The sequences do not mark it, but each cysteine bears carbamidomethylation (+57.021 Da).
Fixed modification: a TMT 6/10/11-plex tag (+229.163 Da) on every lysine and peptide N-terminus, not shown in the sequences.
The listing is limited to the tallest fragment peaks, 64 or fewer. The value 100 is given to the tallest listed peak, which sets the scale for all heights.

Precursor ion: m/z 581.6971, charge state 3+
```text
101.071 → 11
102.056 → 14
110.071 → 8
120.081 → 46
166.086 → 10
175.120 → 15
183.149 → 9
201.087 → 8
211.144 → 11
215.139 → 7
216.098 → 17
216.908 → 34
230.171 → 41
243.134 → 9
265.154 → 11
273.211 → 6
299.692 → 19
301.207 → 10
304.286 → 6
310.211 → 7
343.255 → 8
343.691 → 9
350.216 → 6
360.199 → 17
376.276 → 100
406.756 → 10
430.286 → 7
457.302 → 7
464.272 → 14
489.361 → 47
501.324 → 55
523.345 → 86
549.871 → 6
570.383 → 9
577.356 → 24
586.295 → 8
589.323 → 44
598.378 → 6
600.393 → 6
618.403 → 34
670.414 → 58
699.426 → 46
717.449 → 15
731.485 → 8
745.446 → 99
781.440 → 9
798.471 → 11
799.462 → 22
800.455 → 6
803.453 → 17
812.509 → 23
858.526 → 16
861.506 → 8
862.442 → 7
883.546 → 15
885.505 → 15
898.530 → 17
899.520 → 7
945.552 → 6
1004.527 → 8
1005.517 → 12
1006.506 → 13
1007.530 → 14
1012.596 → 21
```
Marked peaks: y1+ 376.276; y2+ 489.361; y3+ 618.403; y4+ 731.485; b2+ 457.302; b3+ 570.383; b4+ 699.426; b5+ 812.509; b6+ 883.546; b7+ 1012.596; y3-H2O+ 600.393; immonium E 102.056; cleaved tag 230.171
Putative IDs:
  NLIELAELELK | 98%
Mods: only the fixed ones
Formula: C74[13C]8H141N15[15N]2O23
Calculated monoisotopic mass: 1742.0595 Da
Precursor mass error: +5.7 ppm
Share of listed intensity explained: 29%
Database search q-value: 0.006
Order not fixed by the main ion series: N1-L2

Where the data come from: Taxon: Rattus norvegicus. Sample conditions: material: adenohypophysis; multiplexed conditions: negative control and GnRH (gonadorelin) treated. Proteins were digested with trypsin. The instrument in this experiment was Q Exactive HF; ions were fragmented by HCD.